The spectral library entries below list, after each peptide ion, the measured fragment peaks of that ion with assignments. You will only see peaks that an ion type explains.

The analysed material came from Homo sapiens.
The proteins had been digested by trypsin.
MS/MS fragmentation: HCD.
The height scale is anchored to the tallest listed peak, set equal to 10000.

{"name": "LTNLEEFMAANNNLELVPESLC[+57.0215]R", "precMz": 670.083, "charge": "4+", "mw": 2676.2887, "data": [[187.144, 315, "a2"], [197.129, 324, "b2-H2O"], [199.108, 773, "int(PE-CO)"], [200.139, 383, "int(NL-CO)"], [201.124, 332, "int(SL)"], [215.139, 724, "b2"], [216.098, 331, "int(TN)"], [227.102, 723, "int(PE)"], [228.134, 494, "int(NL)"], [229.095, 425, "int(NN)"], [243.134, 741, "int(LE)"], [296.125, 493, "int(PES-H2O)"], [311.171, 366, "b3-H2O"], [314.134, 417, "int(PES)"], [318.121, 321, "y2-NH3"], [329.182, 732, "b3"], [335.150, 223, "y2"], [343.135, 303, "int(NNN)"], [357.177, 371, "int(NLE)"], [372.176, 192, "y6-H2O(2+)"], [381.184, 1730, "y6(2+)"], [414.172, 182, "int(ANNN)"], [414.272, 393, "a4"], [442.268, 348, "b4"], [448.234, 191, "y3"], [456.223, 179, "int(NNNL)"], [458.226, 238, "int(TNLE)"], [486.218, 220, "int(NLEE)"], [535.267, 2522, "y4"], [543.316, 214, "a5"], [554.283, 176, "b5-NH3"], [571.309, 398, "b5"], [646.292, 226, "y5-H2O"], [664.307, 1729, "y5"], [700.353, 748, "b6"], [761.361, 10000, "y6"], [829.408, 351, "b7-H2O"], [830.398, 506, "b7-NH3"], [847.421, 824, "b7"], [860.427, 767, "y7"], [961.442, 216, "b8-NH3"], [973.517, 789, "y8"], [978.459, 420, "b8"], [1049.498, 249, "b9"], [1102.555, 581, "y9"], [1120.531, 176, "b10"]]}
Confidence: 0.99

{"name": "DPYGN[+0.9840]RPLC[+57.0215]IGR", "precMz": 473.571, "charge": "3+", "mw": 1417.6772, "data": [[112.088, 147, "R-NH3 immonium"], [136.077, 2642, "Y immonium"], [158.094, 129, "y1-NH3"], [175.120, 649, "y1"], [185.094, 2605, "a2"], [195.078, 241, "b2-H2O"], [213.089, 1152, "b2"], [345.231, 184, "y3"], [435.226, 1071, "y11(3+)"], [493.767, 765, "y8(2+)"], [513.769, 254, "y9-NH3(2+)"], [522.279, 10000, "y9(2+)"], [595.300, 221, "y10-NH3(2+)"], [595.801, 277, "y10-NH3(2+)+i"], [603.811, 9038, "y10(2+)"], [652.340, 265, "y11(2+)"], [652.841, 268, "y11(2+)+i"]]}
Confidence: 0.99

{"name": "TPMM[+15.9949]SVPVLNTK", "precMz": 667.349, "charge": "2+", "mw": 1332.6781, "data": [[104.054, 3035, "M immonium"], [129.103, 2365, "y1-H2O"], [130.087, 940, "y1-NH3"], [147.113, 2671, "y1"], [169.134, 566, "int(VP-CO)"], [171.113, 3359, "a2"], [197.129, 773, "int(VP)"], [199.108, 2566, "b2"], [201.106, 1273, "int(PM-CO)"], [228.135, 533, "int(LN)"], [229.100, 1136, "int(PM)"], [230.151, 585, "y2-H2O"], [248.161, 2380, "y2"], [279.084, 746, "int(MM[+15.9949])"], [312.139, 1339, "b3-H2O"], [330.149, 1296, "b3"], [334.144, 308, "int(M[+15.9949]SV)"], [345.177, 933, "y3-NH3"], [362.206, 2439, "y3"], [376.136, 1390, "int(PMM[+15.9949])"], [413.187, 593, "b4-CH4SO"], [424.255, 771, "int(PVLN)"], [463.166, 578, "int(PMM[+15.9949]S)"], [475.288, 2111, "y4"], [477.183, 1136, "b4"], [546.210, 617, "b5-H2O"], [562.238, 701, "int(PMM[+15.9949]SV)"], [564.219, 540, "b5"], [568.299, 529, "y10(2+)"], [584.821, 793, "y11-CH4SO(2+)"], [616.825, 3018, "y11(2+)"], [645.267, 1479, "b6-H2O"], [653.404, 310, "y6-H2O"], [654.389, 257, "y6-NH3"], [658.343, 1148, "prec-H2O(2+)"], [663.284, 1409, "b6"], [671.410, 10000, "y6"], [770.483, 1092, "y7"], [857.514, 3364, "y8"], [859.420, 787, "b8"], [940.547, 1564, "y9-CH4SO"], [972.483, 260, "b9"], [1004.551, 2054, "y9"], [1135.582, 1131, "y10"]]}
Confidence: 0.99